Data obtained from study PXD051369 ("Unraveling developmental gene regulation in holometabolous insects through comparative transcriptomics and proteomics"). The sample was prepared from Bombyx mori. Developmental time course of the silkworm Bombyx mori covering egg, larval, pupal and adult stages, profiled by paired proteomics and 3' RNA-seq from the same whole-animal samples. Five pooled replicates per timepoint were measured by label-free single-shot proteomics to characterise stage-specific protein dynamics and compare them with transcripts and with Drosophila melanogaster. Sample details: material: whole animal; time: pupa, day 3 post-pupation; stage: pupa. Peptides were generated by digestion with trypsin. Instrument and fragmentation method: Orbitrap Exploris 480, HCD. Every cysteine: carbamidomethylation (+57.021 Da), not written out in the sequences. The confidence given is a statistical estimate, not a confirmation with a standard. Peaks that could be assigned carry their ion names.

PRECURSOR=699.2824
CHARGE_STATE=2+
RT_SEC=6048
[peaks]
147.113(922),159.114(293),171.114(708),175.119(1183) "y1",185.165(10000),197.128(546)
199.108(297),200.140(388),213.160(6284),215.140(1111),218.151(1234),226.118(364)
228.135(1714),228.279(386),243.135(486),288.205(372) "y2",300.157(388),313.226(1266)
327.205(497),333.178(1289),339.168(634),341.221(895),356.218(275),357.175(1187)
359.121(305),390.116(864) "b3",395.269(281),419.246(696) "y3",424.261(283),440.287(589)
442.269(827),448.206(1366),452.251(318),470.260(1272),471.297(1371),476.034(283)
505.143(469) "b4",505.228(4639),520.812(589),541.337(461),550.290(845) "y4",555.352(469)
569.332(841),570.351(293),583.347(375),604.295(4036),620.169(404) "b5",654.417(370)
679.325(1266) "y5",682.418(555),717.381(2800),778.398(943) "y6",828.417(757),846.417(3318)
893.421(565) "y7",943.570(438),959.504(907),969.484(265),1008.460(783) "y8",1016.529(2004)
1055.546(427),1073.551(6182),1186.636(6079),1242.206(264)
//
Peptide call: (-17.03)-QMM(+15.99)DDVEMMIR (85%)
Modifications: cyclisation to pyroglutamate on the N-terminus and oxidation on M3; Formula: C55H92N14O20S4; Monoisotopic mass: 1396.5495 Da; Intensity explained: 10%; Bonds covered: 8 of 10; Neutral mass: 1396.550 Da
Apparently also in the isolation window: LVLGGLEIVGDDAK (2+, m/z 699.90): y1 147.113, b2 213.160, y2 218.151, y3 333.178, b5 440.287, y4 448.206, y5 505.228, y6 604.295, b7 682.418, y7 717.381, y8 846.417, y9 959.504, y10 1016.529, y11 1073.551, y12 1186.636